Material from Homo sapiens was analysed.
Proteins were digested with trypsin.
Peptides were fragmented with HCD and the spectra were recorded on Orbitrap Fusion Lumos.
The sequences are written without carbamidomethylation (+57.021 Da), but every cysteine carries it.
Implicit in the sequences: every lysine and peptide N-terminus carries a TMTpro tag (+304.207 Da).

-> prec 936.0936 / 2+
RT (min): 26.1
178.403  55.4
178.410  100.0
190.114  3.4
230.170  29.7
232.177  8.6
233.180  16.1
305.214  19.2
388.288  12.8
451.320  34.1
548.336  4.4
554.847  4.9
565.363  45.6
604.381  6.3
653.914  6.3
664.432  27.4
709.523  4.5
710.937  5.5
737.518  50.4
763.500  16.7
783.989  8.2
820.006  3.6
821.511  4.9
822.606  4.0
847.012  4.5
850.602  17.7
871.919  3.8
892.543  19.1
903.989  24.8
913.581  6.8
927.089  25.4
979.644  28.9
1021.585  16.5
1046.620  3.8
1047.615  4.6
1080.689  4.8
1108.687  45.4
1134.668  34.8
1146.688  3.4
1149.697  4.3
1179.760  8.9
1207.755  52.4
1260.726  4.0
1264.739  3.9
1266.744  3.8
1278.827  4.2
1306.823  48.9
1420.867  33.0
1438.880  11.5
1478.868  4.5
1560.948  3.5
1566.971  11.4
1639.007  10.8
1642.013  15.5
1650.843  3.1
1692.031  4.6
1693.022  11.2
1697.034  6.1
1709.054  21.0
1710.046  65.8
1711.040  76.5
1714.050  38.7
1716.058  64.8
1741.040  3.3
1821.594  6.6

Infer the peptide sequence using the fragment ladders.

Neutral precursor mass: 1870.173 Da, from m/z 936.0936 at charge 2+.

y ladder as read from the C-terminus, with water plus a proton (19.018) as the base:
y1 451.320: +432.302 = K(+304.21)
y2 565.363: +114.043 = N
y3 664.432: +99.069 = V
y4 763.500: +99.068 = V
y5 892.543: +129.043 = E
y6 1021.585: +129.042 = E
y7 1134.668: +113.083 = L/I
Last y ion to MH+: 736.51 = K(+304.21) with the terminal +304.21

Reading from the N-terminal end, the b series starts at a proton (1.007):
b1 737.518: +736.511 = K(+304.21) with the terminal +304.21
b2 850.602: +113.084 = L/I
b3 979.644: +129.042 = E
b4 1108.687: +129.043 = E
b5 1207.755: +99.068 = V
b6 1306.823: +99.068 = V
b7 1420.867: +114.044 = N
Gap from the last b ion to MH+ - H2O: 432.30 = K(+304.21)

The assignment is KLEEVVNK, and calculation gives its mass as 1870.171 Da. Telling L from I takes more than these masses.

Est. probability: 0.99
Fragment assignments:
y1 451.32
y2 565.36
y3 664.43
y4 763.50
y5 892.54
y6 1021.59
y7 1134.67
b1 737.52
b2 850.60
b3 979.64
b4 1108.69
b4^2 554.85
b5 1207.76
b5^2 604.38
b6 1306.82
b6^2 653.91
b7 1420.87
b7^2 710.94
y2-17 548.34
a1 709.52
a2 822.61
a4 1080.69
a5 1179.76
a6 1278.83
precursor-18^2 927.09
cleaved tag 305.21